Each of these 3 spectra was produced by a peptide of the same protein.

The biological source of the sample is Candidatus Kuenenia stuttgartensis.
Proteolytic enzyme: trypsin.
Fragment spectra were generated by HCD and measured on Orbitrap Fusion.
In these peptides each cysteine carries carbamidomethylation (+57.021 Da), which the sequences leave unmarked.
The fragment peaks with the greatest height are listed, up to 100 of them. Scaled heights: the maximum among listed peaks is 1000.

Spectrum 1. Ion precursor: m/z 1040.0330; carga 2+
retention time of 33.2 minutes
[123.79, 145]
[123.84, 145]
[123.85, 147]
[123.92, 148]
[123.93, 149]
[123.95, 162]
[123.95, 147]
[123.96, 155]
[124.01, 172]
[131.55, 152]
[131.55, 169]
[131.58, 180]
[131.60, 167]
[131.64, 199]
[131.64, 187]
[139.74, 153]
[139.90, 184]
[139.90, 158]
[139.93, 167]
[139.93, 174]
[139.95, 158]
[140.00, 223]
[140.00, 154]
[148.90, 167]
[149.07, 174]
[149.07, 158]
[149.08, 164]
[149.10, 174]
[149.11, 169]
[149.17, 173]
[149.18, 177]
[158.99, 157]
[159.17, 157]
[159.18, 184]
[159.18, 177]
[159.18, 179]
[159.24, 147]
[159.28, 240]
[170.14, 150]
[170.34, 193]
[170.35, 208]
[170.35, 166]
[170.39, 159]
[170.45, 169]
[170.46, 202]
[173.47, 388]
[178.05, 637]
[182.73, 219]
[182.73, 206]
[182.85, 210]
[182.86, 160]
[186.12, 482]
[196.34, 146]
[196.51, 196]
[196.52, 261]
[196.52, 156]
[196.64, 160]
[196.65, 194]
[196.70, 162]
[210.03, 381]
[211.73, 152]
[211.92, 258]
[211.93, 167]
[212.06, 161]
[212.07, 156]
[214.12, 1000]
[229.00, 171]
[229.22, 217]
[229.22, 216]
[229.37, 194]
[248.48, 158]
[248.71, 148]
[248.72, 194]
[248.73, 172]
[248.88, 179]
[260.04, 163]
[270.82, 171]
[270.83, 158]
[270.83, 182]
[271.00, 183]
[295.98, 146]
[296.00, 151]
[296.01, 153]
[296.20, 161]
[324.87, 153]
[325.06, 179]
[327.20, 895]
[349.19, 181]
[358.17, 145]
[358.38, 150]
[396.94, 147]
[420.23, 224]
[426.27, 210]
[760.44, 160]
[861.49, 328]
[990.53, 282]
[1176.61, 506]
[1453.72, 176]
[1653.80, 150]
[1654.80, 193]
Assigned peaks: 349.19 -> y3; 420.23 -> y4; 760.44 -> y8; 861.49 -> y9; 990.53 -> y10; 1176.61 -> y11; 1453.72 -> y13; 1653.80 -> y15; 214.12 -> b2; 327.20 -> b3; 426.27 -> b4; 186.12 -> a2; 1654.80 -> y15 isotope
ID: NVIVAENYWETGGLLAAMK
Est. probability: 99%

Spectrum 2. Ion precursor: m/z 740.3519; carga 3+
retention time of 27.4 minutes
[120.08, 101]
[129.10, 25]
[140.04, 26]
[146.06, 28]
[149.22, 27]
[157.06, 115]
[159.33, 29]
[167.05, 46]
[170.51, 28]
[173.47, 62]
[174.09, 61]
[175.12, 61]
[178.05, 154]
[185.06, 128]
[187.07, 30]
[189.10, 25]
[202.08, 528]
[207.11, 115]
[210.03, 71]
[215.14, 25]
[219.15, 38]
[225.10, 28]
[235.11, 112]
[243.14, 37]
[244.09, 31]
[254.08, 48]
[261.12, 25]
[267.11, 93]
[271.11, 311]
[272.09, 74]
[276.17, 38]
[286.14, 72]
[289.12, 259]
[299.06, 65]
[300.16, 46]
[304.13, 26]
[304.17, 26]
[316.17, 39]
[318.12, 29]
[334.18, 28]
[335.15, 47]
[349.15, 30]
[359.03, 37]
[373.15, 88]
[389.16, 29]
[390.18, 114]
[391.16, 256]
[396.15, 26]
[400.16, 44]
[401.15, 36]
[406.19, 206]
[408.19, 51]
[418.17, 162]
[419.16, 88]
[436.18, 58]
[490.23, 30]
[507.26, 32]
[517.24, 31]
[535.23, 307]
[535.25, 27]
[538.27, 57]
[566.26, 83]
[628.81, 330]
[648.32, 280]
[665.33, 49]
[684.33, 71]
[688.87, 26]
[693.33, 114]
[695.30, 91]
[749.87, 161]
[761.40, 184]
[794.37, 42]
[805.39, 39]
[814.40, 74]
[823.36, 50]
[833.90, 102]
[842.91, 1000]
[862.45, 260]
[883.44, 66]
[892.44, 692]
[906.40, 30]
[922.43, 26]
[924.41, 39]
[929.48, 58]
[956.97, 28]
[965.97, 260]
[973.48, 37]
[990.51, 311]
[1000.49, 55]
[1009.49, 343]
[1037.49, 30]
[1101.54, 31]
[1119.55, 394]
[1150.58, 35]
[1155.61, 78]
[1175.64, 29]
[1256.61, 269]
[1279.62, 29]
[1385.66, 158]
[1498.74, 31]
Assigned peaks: 175.12 -> y1; 335.15 -> y2; 406.19 -> y3; 535.23 -> y4; 648.32 -> y5; 761.40 -> y6; 862.45 -> y7; 990.51 -> y8; 1119.55 -> y9; 1256.61 -> y10; 628.81 -> y10 2+; 1385.66 -> y11; 693.33 -> y11 2+; 1498.74 -> y12; 749.87 -> y12 2+; 814.40 -> y13 2+; 892.44 -> y15 2+; 965.97 -> y16 2+; 1009.49 -> y17 2+; 202.08 -> b2; 289.12 -> b3; 436.18 -> b4; 535.25 -> b5; 318.12 -> y2-NH3; 389.16 -> y3-NH3; 973.48 -> y8-NH3; 1101.54 -> y9-H2O; 684.33 -> y11-H2O 2+; 805.39 -> y13-H2O 2+; 883.44 -> y15-H2O 2+; 956.97 -> y16-H2O 2+; 1000.49 -> y17-H2O 2+; 185.06 -> b2-NH3; 271.11 -> b3-H2O; 272.09 -> b3-NH3; 418.17 -> b4-H2O; 419.16 -> b4-NH3; 517.24 -> b5-H2O; 174.09 -> a2; 261.12 -> a3; 408.19 -> a4; 507.26 -> a5; 187.07 -> GE internal; 207.11 -> SF-CO internal; 215.14 -> TL internal; 235.11 -> SF internal; 243.14 -> EI internal; 267.11 -> EH internal; 286.14 -> VGE internal; 300.16 -> GEI internal; 304.17 -> FVG internal; 316.17 -> SFV-H2O internal; 334.18 -> SFV internal; 349.15 -> NSF internal; 396.15 -> EHE internal; 120.08 -> F immonium
ID: SNSFVGEIEHEQTLIEACR
Est. probability: 99%

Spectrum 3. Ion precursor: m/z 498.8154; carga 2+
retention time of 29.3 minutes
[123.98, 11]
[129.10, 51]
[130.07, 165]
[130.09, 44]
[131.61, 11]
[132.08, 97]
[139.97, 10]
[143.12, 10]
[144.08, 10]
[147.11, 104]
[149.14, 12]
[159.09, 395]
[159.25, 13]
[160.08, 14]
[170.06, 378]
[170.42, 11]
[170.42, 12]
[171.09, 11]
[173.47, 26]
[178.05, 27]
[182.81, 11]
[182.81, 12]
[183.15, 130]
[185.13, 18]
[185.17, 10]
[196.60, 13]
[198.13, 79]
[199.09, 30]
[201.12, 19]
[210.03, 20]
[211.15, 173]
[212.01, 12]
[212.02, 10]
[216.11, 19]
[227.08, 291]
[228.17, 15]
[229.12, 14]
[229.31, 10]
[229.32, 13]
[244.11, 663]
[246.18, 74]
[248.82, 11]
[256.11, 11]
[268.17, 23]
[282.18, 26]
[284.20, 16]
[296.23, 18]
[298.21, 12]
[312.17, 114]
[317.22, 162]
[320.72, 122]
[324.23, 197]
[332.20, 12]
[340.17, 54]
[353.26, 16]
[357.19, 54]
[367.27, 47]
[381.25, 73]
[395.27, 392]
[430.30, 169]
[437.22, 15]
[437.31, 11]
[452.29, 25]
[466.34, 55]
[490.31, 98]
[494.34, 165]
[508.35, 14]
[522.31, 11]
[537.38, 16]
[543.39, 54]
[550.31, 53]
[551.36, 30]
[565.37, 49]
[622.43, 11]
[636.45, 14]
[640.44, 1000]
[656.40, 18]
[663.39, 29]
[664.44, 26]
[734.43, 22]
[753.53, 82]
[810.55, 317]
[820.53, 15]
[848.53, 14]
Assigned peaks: 147.11 -> y1; 246.18 -> y2; 317.22 -> y3; 430.30 -> y4; 543.39 -> y5; 640.44 -> y6; 320.72 -> y6 2+; 753.53 -> y7; 810.55 -> y8; 244.11 -> b2; 357.19 -> b3; 129.10 -> y1-H2O; 130.09 -> y1-NH3; 228.17 -> y2-H2O; 216.11 -> a2; 490.31 -> prec-NH3 2+; 183.15 -> IP-CO internal; 185.13 -> IA internal; 211.15 -> IP internal; 268.17 -> GIP internal; 284.20 -> IAV internal; 298.21 -> IIA internal; 324.23 -> IPI internal; 381.25 -> GIPI internal; 395.27 -> PIIA internal; 437.31 -> IPII internal; 494.34 -> PIIAV internal; 159.09 -> W immonium
ID: WGIPIIAVK
Est. probability: 99%

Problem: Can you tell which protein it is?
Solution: DUF3326 domain-containing protein (KsCSTR_15680, Q1Q1N7, Kuenenia stuttgartiensis).

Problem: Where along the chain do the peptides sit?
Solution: SNSFVGEIEHEQTLIEACR (135-153), WGIPIIAVK (287-295), NVIVAENYWETGGLLAAMK (312-330).

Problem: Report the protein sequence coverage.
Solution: They cover 47 of 348 residues (14%).